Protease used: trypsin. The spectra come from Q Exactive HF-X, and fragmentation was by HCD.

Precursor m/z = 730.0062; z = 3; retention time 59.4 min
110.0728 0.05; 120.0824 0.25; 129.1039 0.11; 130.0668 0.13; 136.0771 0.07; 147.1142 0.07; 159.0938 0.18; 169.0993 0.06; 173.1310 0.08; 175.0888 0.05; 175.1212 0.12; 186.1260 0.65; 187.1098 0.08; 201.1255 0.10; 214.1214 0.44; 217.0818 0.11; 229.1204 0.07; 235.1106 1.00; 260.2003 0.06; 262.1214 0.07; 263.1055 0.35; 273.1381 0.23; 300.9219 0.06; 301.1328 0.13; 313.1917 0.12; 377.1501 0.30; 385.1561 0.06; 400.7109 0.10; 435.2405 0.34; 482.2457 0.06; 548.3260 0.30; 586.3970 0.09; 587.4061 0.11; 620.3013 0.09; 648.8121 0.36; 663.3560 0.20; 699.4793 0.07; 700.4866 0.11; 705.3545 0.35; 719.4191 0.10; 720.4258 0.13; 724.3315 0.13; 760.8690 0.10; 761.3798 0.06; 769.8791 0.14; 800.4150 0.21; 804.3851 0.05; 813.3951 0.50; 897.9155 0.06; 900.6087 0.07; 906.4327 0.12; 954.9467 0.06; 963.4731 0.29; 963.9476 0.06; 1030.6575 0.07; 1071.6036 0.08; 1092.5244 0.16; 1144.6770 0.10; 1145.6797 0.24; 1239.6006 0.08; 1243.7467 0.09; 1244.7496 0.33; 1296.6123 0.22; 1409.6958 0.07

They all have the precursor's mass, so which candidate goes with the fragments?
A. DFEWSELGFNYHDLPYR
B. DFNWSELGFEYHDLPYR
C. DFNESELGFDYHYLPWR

Pick B, DFNWSELGFEYHDLPYR. Tally of matched b and y ions: 9 for A, 20 for B and 6 for C.

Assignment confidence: 0.99
Fragment ions: 110.0728: H immonium | 120.0824: F immonium | 136.0771: Y immonium | 159.0938: W immonium | 175.1212: y1 | 201.1255: internal DL-CO | 229.1204: internal DL | 235.1106: a2 | 262.1214: internal FN | 263.1055: b2 | 273.1381: internal NW-CO | 301.1328: internal NW | 377.1501: b3 | 400.7109: y6^2 | 435.2405: y3 | 482.2457: y7^2 | 548.3260: y4 | 620.3013: y9^2 | 648.8121: y10^2 | 663.3560: y5 | 705.3545: y11^2 | 724.3315: parent-NH3^3 | 760.8690: y12-H2O^2 | 769.8791: y12^2 | 800.4150: y6 | 804.3851: y13-H2O^2 | 813.3951: y13^2 | 897.9155: y14-NH3^2 | 906.4327: y14^2 | 954.9467: y15-NH3^2 | 963.4731: y7 | 1092.5244: y8 | 1239.6006: y9 | 1296.6123: y10 | 1409.6958: y11